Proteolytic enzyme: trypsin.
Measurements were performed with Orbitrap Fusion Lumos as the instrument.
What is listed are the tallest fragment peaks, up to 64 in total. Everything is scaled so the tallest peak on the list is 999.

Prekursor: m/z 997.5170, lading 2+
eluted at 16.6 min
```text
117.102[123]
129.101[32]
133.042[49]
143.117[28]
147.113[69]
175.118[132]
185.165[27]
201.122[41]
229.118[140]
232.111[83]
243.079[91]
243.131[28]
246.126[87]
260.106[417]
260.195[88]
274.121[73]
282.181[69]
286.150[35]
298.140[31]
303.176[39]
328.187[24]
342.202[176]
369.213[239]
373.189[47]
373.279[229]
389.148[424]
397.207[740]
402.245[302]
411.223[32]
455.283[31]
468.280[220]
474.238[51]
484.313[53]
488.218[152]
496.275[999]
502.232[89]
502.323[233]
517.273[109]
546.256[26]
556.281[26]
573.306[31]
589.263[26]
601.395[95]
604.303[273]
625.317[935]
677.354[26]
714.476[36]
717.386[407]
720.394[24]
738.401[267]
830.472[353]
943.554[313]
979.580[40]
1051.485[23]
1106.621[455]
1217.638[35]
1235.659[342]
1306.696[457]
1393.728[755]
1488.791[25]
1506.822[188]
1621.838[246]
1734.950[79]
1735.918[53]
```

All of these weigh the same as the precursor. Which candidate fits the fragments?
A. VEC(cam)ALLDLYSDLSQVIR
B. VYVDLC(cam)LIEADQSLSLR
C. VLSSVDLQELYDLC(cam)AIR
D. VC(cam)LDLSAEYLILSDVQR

Chosen: D (VC(cam)LDLSAEYLILSDVQR). Matched ions (b and y): 4 for A, 1 for B, 2 for C and 17 for D.

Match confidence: 99%
Labelled peaks: 1393.728 y12, 1306.696 y11, 1106.621 y9, 389.148 internal-C(cam)LD, 260.106 b2, 717.386 y6, 830.472 y7, 1235.659 y10, 943.554 y8, 402.245 y3, 604.303 y5, 1621.838 y14, 1506.822 y13, 342.202 internal-LDL, 488.218 b4, 229.118 internal-LD, 175.118 y1, 517.273 y4, 502.232 internal-C(cam)LDL, 246.126 internal-C(cam)L-28, 232.111 a2, 274.121 internal-C(cam)L, 133.042 imm. C(cam), 373.189 b3, 201.122 internal-LS, 303.176 y2, 286.150 y2-17, 1217.638 y10-18, 1488.791 y13-18